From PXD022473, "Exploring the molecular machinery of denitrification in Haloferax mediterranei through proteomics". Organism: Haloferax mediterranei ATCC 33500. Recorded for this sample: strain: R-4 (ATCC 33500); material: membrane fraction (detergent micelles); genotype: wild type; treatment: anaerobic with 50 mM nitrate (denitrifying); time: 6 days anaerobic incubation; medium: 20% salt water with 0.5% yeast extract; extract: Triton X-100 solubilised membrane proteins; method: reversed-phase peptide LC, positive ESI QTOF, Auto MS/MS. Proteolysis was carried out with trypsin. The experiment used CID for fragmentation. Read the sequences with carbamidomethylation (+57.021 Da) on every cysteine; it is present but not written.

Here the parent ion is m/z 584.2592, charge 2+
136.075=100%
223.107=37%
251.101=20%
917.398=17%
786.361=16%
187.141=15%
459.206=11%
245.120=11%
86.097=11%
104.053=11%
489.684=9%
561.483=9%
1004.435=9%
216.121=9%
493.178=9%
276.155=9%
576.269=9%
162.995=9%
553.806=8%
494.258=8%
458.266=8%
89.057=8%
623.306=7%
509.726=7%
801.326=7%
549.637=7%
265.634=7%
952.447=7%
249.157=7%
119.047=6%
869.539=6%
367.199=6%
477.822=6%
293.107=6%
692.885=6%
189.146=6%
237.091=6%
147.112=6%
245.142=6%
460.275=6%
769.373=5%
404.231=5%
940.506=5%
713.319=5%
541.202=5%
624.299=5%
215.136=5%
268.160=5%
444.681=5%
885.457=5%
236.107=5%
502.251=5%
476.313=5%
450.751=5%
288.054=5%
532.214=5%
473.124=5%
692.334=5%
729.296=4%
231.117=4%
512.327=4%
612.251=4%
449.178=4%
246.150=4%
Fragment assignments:
104.053	M immonium
136.075	Y immonium
147.112	y1
223.107	a2
251.101	b2
276.155	y2
459.206	y7(2+)
494.258	y4
623.306	y5
786.361	y6
917.398	y7
1004.435	y8
Peptide matches:
* YSMYEAFEK	strong
Mass error: +7.2 ppm
Matched intensity: 43%
Bond coverage: 7 of 8
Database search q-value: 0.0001
Taxon: Haloferax mediterranei
Neutral mass: 1166.504 Da
Order taken from the database: A6-F7